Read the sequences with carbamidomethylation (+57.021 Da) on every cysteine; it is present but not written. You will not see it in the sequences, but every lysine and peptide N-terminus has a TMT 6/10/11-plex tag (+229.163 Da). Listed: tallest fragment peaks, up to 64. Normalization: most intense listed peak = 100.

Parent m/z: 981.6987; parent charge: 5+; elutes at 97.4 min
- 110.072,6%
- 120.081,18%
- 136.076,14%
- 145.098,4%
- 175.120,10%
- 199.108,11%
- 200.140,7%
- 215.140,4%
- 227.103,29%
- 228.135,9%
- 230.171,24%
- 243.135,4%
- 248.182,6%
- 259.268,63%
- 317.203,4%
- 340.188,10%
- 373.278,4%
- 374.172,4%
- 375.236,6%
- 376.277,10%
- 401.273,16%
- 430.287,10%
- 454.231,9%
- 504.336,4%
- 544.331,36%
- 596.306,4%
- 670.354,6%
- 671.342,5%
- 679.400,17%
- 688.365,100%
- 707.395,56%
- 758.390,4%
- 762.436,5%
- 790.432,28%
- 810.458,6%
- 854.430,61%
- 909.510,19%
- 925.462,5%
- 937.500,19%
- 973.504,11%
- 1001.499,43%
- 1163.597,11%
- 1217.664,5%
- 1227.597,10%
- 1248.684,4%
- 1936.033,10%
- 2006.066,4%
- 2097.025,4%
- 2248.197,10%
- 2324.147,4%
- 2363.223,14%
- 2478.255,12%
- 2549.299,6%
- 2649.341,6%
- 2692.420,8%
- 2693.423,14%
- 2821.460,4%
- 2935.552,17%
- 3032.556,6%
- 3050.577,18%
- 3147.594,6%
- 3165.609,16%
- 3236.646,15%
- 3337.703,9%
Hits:
- SINYM[+15.9949]FPELNITAN[+0.9840]DIESSWAGLRPLIHEEGKDPSEISR, possible, 40%
Neutral mass: 4903.457 Da
Peak assignments:
175.120  y(1)
375.236  y(3)
688.365  y(6)
1217.664  y(9)
1936.033  y(15)
2693.423  y(22)
2935.552  y(24)
3050.577  y(25)
3165.609  y(26)
3236.646  y(27)
3337.703  y(28)
317.203  b(1)
430.287  b(2)
544.331  b(3)
707.395  b(4)
854.430  b(5)
1001.499  b(6)
1227.597  b(8)
670.354  y(6)-H2O
671.342  y(6)-NH3
3032.556  y(25)-H2O
3147.594  y(26)-H2O
790.432  b(5)-CH4SO
937.500  b(6)-CH4SO
1163.597  b(8)-CH4SO
679.400  a(4)
973.504  a(6)
199.108  internal PE-CO
200.140  internal IN-CO
215.140  internal IT
227.103  internal PE
228.135  internal IN
243.135  internal EL
340.188  internal PEL
374.172  internal FPE
454.231  internal PELN
110.072  immonium H
120.081  immonium F
136.076  immonium Y
230.171  tag ion

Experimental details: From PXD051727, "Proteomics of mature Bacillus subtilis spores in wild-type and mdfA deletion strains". Species: Bacillus subtilis PY79. Sample conditions: strain: PY79; material: mature spores; extract: high pH reversed-phase peptide fraction; fraction: 4. The protein sample was treated with trypsin for digestion. Analysis was carried out on Orbitrap Fusion.